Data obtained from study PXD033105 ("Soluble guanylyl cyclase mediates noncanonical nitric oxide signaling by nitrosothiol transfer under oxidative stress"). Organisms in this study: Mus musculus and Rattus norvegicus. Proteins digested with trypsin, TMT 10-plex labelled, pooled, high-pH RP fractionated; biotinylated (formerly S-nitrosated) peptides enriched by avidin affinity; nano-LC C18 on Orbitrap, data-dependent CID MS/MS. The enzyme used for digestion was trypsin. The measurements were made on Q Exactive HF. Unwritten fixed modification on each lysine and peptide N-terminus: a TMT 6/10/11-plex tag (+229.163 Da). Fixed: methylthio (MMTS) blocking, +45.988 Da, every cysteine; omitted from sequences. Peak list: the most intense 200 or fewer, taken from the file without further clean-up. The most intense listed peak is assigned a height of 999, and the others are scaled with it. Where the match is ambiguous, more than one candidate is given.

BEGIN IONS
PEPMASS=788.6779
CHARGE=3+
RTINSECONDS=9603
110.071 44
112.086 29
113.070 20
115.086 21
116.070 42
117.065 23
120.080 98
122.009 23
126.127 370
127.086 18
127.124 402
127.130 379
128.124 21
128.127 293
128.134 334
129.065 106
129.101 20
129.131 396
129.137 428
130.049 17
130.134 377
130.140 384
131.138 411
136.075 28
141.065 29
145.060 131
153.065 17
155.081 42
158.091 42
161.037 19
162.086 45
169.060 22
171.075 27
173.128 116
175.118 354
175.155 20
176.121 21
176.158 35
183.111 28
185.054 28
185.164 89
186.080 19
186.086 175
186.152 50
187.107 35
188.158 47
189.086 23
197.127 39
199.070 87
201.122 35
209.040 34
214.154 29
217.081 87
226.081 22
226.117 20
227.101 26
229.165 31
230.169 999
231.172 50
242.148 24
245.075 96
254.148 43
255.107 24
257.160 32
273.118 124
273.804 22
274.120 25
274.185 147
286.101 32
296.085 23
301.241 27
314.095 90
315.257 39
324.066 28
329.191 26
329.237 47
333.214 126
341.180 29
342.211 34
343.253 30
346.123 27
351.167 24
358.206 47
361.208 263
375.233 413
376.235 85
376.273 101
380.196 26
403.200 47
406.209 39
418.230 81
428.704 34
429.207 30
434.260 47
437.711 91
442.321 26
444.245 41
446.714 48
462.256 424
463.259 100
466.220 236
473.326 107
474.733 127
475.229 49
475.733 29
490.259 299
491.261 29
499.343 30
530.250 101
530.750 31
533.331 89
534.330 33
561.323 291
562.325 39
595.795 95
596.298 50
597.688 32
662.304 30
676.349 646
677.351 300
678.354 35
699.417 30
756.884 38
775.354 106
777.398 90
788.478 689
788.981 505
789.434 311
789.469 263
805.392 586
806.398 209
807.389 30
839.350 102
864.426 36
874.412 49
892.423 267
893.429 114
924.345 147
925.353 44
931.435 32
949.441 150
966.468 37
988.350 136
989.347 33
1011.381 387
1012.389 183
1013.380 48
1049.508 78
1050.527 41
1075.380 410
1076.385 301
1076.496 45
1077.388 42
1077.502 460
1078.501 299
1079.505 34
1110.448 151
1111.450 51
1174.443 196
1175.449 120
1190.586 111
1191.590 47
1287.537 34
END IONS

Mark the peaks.
mz,ion
230.17,cleaved tag
676.35,b4
805.39,b5
1077.50,b8
129.14,tag reporter
462.26,b2
375.23,y3
131.14,tag reporter
1075.38,y9
127.12,tag reporter
129.13,tag reporter
1011.38,y9-64
130.14,tag reporter
127.13,tag reporter
130.13,tag reporter
126.13,tag reporter
175.12,y1
128.13,tag reporter
1076.39,y9 M+1
677.35,b4 M+1
1078.50,b8 M+1
490.26,y4
128.13,tag reporter
561.32,b3
892.42,b6
361.21,b1
806.40,b5 M+1
1174.44,y10
1012.39,y9-64 M+1
186.09,internal GQ
1110.45,y10-64
949.44,b7
924.35,y8-64
274.19,y2
988.35,y8
145.06,internal SG
333.21,a1
273.12,internal SGQ
1175.45,y10 M+1
173.13,internal TV-28
893.43,b6 M+1
1190.59,b9
775.35,y7-64
839.35,y7
463.26,b2 M+1
245.08,internal DE
777.40,a5
533.33,a3
217.08,internal ES
199.07,internal ES-18
376.24,y3 M+1
1049.51,a8
1111.45,y10-64 M+1
231.17,cleaved tag M+1
874.41,b6-18
358.21,y3-17
434.26,a2
1191.59,b9 M+1
925.35,y8-64 M+1
158.09,y1-17
1077.39,y9 M+2
444.25,b2-18
562.33,b3 M+1
864.43,a6
187.11,internal VS
678.35,b4 M+2
201.12,internal TV
1079.51,b8 M+2
1287.54,y11
989.35,y8 M+1
534.33,a3 M+1
931.44,b7-18
257.16,y2-17
491.26,y4 M+1
112.09,R-17 immonium
214.15,internal QL-28
324.07,internal SCS
183.11,internal TV-18
274.12,internal SGQ M+1
255.11,internal SGQ-18
242.15,internal QL
117.07,internal SG-28
189.09,internal ES-28
176.12,y1 M+1
128.12,tag reporter

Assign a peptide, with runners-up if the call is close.
MTVDESGQLVSCSM(+15.99)DDTVR (prob. 99%)

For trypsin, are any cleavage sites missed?
The peptide contains none.

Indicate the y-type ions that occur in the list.
y1, y2, y3, y4, y7, y8, y9, y10 and y11.

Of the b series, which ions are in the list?
b1, b2, b3, b4, b5, b6, b7, b8 and b9.